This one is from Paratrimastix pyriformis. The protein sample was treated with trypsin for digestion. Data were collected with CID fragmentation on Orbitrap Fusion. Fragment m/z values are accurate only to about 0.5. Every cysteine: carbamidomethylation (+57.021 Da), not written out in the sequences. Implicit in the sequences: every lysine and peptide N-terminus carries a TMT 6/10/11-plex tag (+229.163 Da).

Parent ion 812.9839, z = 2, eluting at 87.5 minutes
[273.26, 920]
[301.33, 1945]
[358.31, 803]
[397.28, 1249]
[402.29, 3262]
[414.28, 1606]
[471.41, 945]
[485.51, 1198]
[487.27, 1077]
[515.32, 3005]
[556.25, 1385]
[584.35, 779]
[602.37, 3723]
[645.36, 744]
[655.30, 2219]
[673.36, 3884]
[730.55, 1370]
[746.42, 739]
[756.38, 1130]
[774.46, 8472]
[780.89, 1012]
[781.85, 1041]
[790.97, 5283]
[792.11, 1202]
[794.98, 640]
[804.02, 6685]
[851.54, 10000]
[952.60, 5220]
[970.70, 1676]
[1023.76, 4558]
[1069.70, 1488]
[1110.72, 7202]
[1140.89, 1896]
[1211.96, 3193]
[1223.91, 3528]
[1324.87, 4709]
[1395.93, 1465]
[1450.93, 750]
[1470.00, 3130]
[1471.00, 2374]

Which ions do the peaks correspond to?
273.26 a1
301.33 b1
397.28 y4-NH3
402.29 b2
414.28 y4
485.51 y5
487.27 a3
515.32 b3
556.25 y6
584.35 b4-H2O
602.37 b4
645.36 a5
655.30 y7 or b5-H2O
673.36 b5
746.42 a6
756.38 b6-H2O
774.46 b6
804.02 precursor-H2O^2
851.54 y9
952.60 y10
970.70 b8
1023.76 y11
1069.70 b9
1110.72 y12
1140.89 b10
1211.96 b11
1223.91 y13
1324.87 y14
1450.93 b14

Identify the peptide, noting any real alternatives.
ATLSATPVVAAPAAR - confident